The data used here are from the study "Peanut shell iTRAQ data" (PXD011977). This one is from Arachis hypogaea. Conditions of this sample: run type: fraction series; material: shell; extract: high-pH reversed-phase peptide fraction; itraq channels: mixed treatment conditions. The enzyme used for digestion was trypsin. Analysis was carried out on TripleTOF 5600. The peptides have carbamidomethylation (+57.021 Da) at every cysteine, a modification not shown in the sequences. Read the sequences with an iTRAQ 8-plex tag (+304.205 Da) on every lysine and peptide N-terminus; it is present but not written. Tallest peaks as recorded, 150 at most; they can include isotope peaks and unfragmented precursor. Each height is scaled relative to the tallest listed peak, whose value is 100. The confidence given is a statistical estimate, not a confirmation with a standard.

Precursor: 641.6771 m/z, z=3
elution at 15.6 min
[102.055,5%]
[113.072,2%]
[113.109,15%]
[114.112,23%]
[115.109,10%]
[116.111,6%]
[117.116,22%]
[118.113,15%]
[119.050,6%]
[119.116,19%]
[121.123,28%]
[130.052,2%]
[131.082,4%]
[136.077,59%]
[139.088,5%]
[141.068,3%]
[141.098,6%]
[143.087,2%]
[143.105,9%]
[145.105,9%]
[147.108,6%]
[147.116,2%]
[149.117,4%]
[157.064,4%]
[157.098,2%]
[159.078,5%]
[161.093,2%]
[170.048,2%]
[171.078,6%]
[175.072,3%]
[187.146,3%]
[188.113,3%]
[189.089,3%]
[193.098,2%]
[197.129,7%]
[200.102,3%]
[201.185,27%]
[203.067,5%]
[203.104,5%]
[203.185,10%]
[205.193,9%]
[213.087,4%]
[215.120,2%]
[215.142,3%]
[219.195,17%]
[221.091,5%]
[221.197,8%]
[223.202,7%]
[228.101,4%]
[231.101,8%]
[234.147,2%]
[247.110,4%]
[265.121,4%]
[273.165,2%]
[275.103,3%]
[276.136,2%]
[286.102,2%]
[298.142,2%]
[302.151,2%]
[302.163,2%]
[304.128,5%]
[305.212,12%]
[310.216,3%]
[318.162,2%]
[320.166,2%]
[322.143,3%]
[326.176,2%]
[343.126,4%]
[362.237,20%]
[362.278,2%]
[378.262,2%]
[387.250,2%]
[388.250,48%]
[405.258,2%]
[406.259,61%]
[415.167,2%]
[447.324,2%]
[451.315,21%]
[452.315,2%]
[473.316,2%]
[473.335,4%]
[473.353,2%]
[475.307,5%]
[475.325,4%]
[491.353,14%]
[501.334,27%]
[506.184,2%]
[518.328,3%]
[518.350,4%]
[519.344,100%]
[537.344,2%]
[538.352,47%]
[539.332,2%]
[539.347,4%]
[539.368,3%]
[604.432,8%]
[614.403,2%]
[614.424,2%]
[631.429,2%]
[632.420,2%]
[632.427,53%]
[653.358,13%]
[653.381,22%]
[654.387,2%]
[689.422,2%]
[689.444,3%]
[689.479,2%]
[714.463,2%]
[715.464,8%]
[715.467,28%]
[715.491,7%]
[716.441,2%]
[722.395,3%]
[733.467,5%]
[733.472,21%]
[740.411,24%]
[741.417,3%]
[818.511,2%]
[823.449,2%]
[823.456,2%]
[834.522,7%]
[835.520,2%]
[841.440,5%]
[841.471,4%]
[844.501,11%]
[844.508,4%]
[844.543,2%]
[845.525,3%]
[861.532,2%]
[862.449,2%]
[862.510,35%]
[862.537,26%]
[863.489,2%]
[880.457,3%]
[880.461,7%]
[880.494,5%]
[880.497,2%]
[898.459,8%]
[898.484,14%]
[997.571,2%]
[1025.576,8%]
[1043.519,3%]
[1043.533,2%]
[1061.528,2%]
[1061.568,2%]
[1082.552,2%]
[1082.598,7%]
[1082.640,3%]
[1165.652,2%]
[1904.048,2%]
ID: TIITEYGTSDSK [99%]
Modified residues: only the fixed ones | Chemical formula: C70[13C]14H139N19[15N]2O29 | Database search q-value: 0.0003 | Residues whose order the peaks leave open: none
Matched peaks: 519.344: b2, 406.259: b1, 136.077: imm Y, 632.427: b3, 538.352: y2, 862.510: b5, 715.467: b4-H2O, 501.334: b2-H2O, 740.411: y4, 114.112: reporter, 653.381: y3, 117.116: reporter, 451.315: y1, 733.472: b4, 119.116: reporter, 113.109: reporter, 118.113: reporter, 491.353: a2, 898.484: y6, 305.212: whole tag, 115.109: reporter, 1025.576: b6, 604.432: a3, 880.461: y6-H2O, 834.522: a5, 1082.598: b7, 116.111: reporter, 203.067: int(SD), 221.091: int(YG), 102.055: imm E, 844.508: b5-H2O, 841.471: y5, 722.395: y4-H2O, 741.417: y4+i, 175.072: int(SD-CO), 1061.528: y7, 1043.533: y7-H2O, 378.262: a1, 654.387: y3+i, 1165.652: b8-H2O, 835.520: a5+i, 193.098: int(YG-CO), 614.424: b3-H2O, 452.315: y1+i, 823.449: y5-H2O